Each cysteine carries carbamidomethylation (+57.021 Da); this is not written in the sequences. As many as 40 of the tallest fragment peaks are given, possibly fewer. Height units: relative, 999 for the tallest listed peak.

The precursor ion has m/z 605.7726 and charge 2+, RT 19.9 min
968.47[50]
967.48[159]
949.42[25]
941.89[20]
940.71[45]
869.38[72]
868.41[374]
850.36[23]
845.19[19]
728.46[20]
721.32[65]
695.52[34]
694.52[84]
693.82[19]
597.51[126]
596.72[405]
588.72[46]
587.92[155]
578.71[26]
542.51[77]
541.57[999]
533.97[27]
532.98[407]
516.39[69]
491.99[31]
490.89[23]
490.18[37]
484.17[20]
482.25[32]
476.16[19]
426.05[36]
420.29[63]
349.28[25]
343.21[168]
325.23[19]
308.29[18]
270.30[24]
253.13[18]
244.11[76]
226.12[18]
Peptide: NEVFDGEASSR (confident, 99%)
Modifications: none
Chemical formula: C49H75N15O21
Monoisotopic mass: 1209.5262 Da
Mass error: +3.7 ppm
Share of listed intensity explained: 39%
Bond coverage: 5 of 10
Protein: Eukaryotic translation initiation factor 3 subunit A (Tb07.2F2.320, Q57VK2)
Location: 406-416
Order not fixed by the main ion series: N1-E2, D5-E7, S9-R11
Ions assigned:
968.47[50] y9 isotope
967.48[159] y9
949.42[25] ?
941.89[20] ?
940.71[45] ?
869.38[72] y8 isotope
868.41[374] y8
850.36[23] y8-H2O
845.19[19] ?
728.46[20] ?
721.32[65] y7
695.52[34] ?
694.52[84] ?
693.82[19] ?
597.51[126] ?
596.72[405] precursor-H2O^2+
588.72[46] ?
587.92[155] ?
578.71[26] ?
542.51[77] ?
541.57[999] ?
533.97[27] ?
532.98[407] ?
516.39[69] ?
491.99[31] ?
490.89[23] ?
490.18[37] b4
484.17[20] ?
482.25[32] ?
476.16[19] ?
426.05[36] ?
420.29[63] y4
349.28[25] y3
343.21[168] b3
325.23[19] ?
308.29[18] ?
270.30[24] ?
253.13[18] ?
244.11[76] b2
226.12[18] b2-H2O

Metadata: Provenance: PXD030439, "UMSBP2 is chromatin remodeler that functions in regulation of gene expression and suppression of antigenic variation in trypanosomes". Material from Trypanosoma brucei was analysed. Recorded for this sample: material: cell lysate; treatment: affinity pull-down with TbUMSBP2 bait; extract: high-salt eluate, SDS-PAGE gel band, tryptic digest. Proteolysis: trypsin. The instrument in this experiment was LTQ Orbitrap; ions were fragmented by CID. MS2 resolution: low (0.5 m/z tolerance).